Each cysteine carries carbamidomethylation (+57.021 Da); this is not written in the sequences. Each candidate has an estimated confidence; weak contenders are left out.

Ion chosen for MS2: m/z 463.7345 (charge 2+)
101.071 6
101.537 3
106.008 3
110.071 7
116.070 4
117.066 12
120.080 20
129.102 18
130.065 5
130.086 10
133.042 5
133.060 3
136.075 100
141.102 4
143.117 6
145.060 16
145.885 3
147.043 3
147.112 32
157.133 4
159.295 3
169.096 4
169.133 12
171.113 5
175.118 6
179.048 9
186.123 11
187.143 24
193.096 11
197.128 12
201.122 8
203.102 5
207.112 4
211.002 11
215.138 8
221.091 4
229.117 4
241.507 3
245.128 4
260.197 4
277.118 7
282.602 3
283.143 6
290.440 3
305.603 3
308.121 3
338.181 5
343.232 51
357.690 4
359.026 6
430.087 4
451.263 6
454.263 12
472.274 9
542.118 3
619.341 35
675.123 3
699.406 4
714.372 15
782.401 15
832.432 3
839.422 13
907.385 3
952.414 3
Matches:
1. SGYFEPVK - almost certain
Modified residues: none
Calculated monoisotopic mass: 925.4545 Da
Precursor mass error: -0.1 ppm
Share of listed intensity explained: 62%
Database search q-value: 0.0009
Protein match: Caprin-1-like (LOC116302796, A0A6P8IND7)
Location: 213-220
Observed mass: 925.454 Da
Marked peaks: 117.07 = a2, 120.08 = imm F, 129.10 = y1-H2O, 130.09 = y1-NH3, 136.08 = imm Y, 145.06 = b2, 147.11 = y1, 169.13 = int. PV-CO, 193.10 = int. GY-CO, 197.13 = int. PV, 221.09 = int. GY, 277.12 = int. FE, 308.12 = b3, 343.23 = y3, 454.26 = y4-H2O, 472.27 = y4, 619.34 = y5, 782.40 = y6, 839.42 = y7

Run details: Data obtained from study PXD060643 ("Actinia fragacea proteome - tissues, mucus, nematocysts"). The sample was prepared from Actinia fragacea. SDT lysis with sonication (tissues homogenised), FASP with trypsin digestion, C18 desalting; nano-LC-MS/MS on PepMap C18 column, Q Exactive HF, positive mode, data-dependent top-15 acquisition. Conditions of this sample: extract: SDT buffer protein extract, trypsin digest. Digestion was done with trypsin. The instrument used was Q Exactive HF.